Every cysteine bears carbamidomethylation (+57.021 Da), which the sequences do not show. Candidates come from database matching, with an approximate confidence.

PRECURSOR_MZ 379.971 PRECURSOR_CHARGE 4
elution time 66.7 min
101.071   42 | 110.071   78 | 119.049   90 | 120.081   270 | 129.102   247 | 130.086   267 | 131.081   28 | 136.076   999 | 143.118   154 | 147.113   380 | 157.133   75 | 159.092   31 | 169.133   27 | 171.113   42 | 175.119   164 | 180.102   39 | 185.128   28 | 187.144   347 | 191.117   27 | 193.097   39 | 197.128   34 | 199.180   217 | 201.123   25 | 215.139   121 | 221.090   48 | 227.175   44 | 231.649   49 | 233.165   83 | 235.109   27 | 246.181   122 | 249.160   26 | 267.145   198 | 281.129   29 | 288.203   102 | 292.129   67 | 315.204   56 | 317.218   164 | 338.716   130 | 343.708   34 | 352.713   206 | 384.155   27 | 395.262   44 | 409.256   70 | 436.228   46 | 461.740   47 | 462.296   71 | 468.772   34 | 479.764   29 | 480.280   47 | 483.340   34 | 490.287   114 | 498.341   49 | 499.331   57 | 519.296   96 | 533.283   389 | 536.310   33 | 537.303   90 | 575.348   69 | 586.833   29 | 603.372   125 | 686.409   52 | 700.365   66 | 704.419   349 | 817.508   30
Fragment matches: 136.076 -> imm. Y; 147.113 -> y1+; 704.419 -> b6+; 187.144 -> a2+; 130.086 -> y1-NH3+; 129.102 -> y1-H2O+; 352.713 -> b6++; 317.218 -> y3+; 143.118 -> int AV-CO; 246.181 -> y2+; 215.139 -> b2+; 490.287 -> int VRPH; 519.296 -> b9++; 537.303 -> y5+; 110.071 -> imm. H; 409.256 -> b7++; 292.129 -> int GYA; 700.365 -> y6+; 686.409 -> b6-H2O+; 221.090 -> int YG; 480.280 -> y4+; 171.113 -> int AV; 193.097 -> int YG-CO; 343.708 -> b6-H2O++; 197.128 -> b2-H2O+; 817.508 -> b7+; 235.109 -> int YA; 384.155 -> int YGY
What it could be: {"TLVRPHIYGYAVK": "99%"}
Chemical formula: C72H113N19O17
Matched intensity: 60%
Bonds covered: 8 of 12
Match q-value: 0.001
Termini: one end was not made by the enzyme

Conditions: Species of origin: Mus musculus. Sample details: genotype: wild type; material: bladder; extract: integral membrane fraction (carbonate-extracted); time: adult. The proteins had been digested by trypsin.